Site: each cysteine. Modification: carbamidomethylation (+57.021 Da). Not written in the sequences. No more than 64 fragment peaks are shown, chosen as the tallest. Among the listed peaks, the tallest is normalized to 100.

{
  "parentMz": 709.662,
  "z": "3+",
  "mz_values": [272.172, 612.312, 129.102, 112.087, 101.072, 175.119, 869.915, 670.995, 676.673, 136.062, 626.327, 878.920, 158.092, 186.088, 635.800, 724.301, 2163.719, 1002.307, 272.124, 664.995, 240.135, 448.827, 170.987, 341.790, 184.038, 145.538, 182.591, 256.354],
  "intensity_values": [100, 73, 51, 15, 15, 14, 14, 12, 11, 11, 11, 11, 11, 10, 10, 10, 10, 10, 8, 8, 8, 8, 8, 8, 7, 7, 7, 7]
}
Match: unknown

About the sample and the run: Sample species: Homo sapiens. Experimental condition: material: cultured cells (cell line). Instrument used: Q Exactive HF.